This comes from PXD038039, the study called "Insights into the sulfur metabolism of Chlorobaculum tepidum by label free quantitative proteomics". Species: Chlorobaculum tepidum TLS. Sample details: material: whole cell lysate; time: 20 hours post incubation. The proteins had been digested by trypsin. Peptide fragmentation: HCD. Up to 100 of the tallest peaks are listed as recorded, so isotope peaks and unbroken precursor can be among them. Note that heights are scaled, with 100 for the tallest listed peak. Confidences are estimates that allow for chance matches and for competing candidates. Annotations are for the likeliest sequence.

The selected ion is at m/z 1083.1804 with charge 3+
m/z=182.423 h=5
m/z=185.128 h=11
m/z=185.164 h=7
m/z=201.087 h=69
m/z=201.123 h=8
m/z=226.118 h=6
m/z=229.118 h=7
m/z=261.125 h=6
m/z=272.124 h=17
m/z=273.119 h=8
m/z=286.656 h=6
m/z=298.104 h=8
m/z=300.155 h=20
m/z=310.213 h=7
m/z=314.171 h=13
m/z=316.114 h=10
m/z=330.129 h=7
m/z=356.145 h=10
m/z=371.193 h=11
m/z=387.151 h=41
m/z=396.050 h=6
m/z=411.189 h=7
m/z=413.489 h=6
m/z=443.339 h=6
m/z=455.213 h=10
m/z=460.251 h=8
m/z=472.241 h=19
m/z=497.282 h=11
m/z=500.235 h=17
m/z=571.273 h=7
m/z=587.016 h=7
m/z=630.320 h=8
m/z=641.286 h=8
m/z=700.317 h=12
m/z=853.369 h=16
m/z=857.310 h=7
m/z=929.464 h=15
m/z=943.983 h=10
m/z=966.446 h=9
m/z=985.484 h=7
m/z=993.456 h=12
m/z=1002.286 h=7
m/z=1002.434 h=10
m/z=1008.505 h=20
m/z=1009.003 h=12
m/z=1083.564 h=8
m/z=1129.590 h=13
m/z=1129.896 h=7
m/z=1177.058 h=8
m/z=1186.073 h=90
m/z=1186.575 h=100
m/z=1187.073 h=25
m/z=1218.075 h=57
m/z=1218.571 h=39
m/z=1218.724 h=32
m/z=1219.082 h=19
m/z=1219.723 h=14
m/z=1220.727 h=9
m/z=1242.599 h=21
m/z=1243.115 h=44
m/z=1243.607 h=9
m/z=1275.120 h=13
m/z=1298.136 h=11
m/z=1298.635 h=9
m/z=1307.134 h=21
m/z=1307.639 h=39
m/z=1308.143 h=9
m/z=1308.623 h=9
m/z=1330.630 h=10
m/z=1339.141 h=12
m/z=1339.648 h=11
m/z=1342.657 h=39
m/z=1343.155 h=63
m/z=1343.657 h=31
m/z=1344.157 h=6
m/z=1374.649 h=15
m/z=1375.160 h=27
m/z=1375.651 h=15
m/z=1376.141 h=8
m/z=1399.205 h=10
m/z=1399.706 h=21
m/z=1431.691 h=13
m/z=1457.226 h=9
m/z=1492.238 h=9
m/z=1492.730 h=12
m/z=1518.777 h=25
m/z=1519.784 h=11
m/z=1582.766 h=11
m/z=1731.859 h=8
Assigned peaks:
1186.575 y21-CH4SO++ isotope
1186.073 y21-CH4SO++
201.087 b2+
1343.155 y24-CH4SO++ isotope
1218.075 y21++
387.151 b4+
1342.657 y24-CH4SO++
1307.639 y23-CH4SO++ isotope
1218.571 y21++ isotope
1343.657 y24-CH4SO++ 2nd isotope
1375.160 y24++ isotope
1187.073 y21-CH4SO++ 2nd isotope
1518.777 y14-CH4SO+
1307.134 y23-CH4SO++
300.155 internal ADI
472.241 a5+
1219.082 y21++ 2nd isotope
272.124 b3+
500.235 b5+
1374.649 y24++
1375.651 y24++ 2nd isotope
929.464 y9-CH4SO+
314.171 internal IAE
1129.590 y11-CH4SO+
1339.141 y23++
700.317 b7+
371.193 internal ADIA
1339.648 y23++ isotope
1582.766 y14+
1519.784 y14-CH4SO+ isotope
1330.630 y23-NH3++
356.145 internal PEE
316.114 internal EAD
1308.143 y23-CH4SO++ 2nd isotope
273.119 y2-NH3+
298.104 internal EAD-H2O
460.251 y4+
641.286 internal PEEER
630.320 y6-CH4SO+
571.273 b6+
1344.157 y24-CH4SO++ 3rd isotope
Top hit: AEADIAELPEEERPDFLESLGLEM[Oxidation]SGLDR
Reliability: 0.90
Also possible: none found
Modified residues: oxidation on M24
Formula: C138H219N35O53S
Monoisotopic mass: 3246.5238 Da
Matched intensity: 66%
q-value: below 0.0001
Protein match: Ribosome-binding ATPase YchF (ychF, Q8KFN7)
Residues: 240-268
Precursor neutral mass: 3246.519 Da
Residues whose order the peaks leave open: A1-E2, P9-D15, F16-S25, G26-R29